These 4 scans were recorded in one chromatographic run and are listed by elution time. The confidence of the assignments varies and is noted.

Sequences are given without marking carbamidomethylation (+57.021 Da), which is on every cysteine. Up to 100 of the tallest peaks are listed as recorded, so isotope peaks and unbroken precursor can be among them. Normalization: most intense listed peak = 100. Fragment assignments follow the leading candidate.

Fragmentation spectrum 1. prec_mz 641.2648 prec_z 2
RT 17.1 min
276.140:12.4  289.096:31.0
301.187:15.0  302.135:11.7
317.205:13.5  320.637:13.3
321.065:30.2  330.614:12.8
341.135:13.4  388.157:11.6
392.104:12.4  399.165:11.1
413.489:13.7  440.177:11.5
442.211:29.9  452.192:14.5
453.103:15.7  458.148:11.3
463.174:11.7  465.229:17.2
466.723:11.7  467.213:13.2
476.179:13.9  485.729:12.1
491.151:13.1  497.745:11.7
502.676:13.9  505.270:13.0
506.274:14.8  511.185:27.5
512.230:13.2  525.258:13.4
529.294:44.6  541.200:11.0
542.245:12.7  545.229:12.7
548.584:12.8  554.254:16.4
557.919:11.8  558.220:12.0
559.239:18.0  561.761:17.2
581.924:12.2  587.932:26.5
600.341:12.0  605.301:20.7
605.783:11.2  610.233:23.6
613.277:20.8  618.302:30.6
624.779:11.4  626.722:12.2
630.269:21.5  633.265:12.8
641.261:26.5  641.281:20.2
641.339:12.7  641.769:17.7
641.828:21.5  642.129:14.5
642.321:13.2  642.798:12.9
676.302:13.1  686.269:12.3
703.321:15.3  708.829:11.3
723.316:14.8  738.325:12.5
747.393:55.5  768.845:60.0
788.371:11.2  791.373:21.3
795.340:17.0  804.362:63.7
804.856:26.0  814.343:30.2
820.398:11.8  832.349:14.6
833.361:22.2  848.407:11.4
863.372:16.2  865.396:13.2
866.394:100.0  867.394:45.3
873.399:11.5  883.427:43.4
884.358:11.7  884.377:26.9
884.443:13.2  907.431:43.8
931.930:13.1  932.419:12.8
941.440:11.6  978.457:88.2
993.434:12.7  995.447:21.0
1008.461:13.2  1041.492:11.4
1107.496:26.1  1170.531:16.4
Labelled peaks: no ion series assigned
Call: unidentified

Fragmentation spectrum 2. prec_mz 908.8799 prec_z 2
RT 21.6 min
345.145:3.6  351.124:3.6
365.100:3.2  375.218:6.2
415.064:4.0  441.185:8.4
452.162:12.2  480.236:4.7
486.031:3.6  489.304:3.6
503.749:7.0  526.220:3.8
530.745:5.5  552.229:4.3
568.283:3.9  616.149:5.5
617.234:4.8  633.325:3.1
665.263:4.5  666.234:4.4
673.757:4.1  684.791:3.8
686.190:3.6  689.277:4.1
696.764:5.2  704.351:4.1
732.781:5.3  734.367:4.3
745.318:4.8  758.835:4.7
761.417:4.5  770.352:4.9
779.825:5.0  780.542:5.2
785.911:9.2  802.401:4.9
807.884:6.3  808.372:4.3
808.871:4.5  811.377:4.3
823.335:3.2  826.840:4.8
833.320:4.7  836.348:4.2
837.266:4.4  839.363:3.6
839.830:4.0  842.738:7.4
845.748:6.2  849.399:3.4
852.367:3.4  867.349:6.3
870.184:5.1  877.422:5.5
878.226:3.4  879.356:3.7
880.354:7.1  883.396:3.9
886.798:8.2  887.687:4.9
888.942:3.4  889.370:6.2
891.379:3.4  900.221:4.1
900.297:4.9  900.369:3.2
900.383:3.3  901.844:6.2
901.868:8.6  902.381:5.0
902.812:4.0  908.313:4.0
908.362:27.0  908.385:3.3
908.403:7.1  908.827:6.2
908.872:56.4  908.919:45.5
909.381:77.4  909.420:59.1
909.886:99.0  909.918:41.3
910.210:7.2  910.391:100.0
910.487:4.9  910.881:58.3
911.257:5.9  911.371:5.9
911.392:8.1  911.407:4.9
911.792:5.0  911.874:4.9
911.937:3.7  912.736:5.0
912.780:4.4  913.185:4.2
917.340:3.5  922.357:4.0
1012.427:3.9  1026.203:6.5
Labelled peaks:
375.22,y3
552.23,b5
689.28,b6
836.35,b7
852.37,y7
900.37,p-17^2
908.87,p^2
909.38,p^2 iso1
909.89,p^2 iso2
910.39,p^2 iso3
Call: YDATTHFETTCDDIK (unlikely)

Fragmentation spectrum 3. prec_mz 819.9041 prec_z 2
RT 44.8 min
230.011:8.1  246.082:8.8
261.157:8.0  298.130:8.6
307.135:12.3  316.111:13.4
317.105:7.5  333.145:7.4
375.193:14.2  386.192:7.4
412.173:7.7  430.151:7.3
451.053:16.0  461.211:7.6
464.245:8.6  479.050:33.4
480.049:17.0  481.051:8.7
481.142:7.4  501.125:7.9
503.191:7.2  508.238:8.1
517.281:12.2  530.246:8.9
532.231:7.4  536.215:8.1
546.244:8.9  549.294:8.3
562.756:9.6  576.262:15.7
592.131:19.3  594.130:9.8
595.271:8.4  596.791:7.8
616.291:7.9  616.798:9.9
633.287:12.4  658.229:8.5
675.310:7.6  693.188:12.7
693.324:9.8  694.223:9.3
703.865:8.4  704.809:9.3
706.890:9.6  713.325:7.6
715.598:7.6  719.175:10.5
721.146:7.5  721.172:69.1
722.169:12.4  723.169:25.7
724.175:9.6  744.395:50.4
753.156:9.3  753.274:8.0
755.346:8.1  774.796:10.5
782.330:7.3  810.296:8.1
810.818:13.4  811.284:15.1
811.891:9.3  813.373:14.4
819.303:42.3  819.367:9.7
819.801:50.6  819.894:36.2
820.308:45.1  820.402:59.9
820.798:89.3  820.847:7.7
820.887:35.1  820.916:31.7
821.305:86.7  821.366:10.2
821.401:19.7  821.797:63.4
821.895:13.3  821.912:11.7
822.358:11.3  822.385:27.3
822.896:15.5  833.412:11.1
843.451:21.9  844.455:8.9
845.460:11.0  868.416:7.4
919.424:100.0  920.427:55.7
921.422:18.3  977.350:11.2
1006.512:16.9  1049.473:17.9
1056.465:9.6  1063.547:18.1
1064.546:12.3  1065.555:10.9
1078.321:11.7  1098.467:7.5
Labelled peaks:
261.16,b2
576.26,b5
596.79,y10^2
616.80,y11-17^2
633.29,b6
744.40,y6
1063.55,y9
1064.55,y9 iso1
1065.56,y9 iso2
Call: IFEGEGYVN(deam)LNQVR (likely)

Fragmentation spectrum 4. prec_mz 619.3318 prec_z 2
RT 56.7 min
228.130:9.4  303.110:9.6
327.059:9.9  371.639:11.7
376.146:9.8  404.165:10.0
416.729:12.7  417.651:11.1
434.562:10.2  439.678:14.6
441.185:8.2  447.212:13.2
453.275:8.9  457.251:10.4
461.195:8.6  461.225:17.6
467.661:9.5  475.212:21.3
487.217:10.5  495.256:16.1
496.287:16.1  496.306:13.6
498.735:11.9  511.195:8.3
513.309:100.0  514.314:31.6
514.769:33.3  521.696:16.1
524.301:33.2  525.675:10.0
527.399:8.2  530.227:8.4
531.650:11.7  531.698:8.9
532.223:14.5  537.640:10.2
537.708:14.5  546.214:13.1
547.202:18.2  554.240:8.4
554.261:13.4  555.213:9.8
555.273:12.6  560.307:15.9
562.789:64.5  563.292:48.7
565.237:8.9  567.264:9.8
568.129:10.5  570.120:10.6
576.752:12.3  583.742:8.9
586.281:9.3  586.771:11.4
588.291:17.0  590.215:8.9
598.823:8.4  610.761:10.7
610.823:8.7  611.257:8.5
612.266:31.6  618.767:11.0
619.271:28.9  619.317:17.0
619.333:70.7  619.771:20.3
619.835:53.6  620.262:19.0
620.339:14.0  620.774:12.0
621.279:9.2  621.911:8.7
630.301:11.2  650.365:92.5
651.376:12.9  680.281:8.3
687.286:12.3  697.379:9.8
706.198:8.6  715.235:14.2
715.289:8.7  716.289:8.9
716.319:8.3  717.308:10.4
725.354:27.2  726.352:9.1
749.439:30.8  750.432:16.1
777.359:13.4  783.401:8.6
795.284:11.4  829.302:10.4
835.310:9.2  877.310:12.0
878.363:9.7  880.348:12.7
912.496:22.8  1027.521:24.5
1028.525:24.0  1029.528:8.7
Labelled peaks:
376.15,internal-PDY
475.21,internal-PDYV
496.29,y4-17
513.31,y4
514.31,y4 iso1
562.79,y9^2
563.29,y9^2 iso1
588.29,b5
610.82,p-17^2
619.33,p^2
619.84,p^2 iso1
620.34,p^2 iso2
650.37,y5
725.35,b6
726.35,b6 iso1
749.44,y6
912.50,y7
1027.52,y8
1028.53,y8 iso1
1029.53,y8 iso2
Call: LPDYVHPQLR (confident)
Chemical formula: C57H88N16O15; Share of listed intensity explained: 41%; Specificity: one end was not made by the enzyme; Residues the ladder does not order: P7-R10

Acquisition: Digestion enzyme: trypsin. Measured on timsTOF Pro.